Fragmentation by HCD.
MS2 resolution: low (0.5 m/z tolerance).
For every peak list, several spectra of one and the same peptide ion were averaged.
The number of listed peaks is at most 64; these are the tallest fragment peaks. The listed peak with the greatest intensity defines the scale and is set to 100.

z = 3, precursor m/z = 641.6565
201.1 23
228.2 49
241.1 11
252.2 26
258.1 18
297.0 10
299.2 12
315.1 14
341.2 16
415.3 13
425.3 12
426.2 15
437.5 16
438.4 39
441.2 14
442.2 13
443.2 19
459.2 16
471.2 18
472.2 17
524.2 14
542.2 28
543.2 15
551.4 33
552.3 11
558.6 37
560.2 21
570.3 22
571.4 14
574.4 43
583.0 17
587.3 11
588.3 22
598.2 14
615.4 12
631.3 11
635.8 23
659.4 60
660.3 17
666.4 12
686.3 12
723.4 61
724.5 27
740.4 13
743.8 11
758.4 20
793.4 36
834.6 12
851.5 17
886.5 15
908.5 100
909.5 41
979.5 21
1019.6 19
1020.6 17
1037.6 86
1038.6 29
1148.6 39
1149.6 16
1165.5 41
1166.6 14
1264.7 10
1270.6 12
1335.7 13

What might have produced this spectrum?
{"VTDGSGAAVQEGQGDL[+6.0201]WVK": "99%"}

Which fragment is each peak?
b2 (201.1) | y2-18 (228.2) | y3-17 (415.3) | y4 (551.4) | y4 iso1 (552.3) | b7-18 (570.3) | y10-18^2+ (574.4) | b7 (588.3) | a8 (631.3) | p-18^3+ (635.8) | b8 (659.4) | b8 iso1 (660.3) | y5 (666.4) | y6 (723.4) | y6 iso1 (724.5) | b9-18 (740.4) | b9 (758.4) | y7 (851.5) | b10 (886.5) | y8 (908.5) | y8 iso1 (909.5) | y9-18 (1019.6) | y9 (1037.6) | y9 iso1 (1038.6) | y10 (1165.5) | y10 iso1 (1166.6) | y11 (1264.7) | y12 (1335.7)

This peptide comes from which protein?
Outer-membrane lipoprotein carrier protein (lolA, P61316), residues 45 to 63.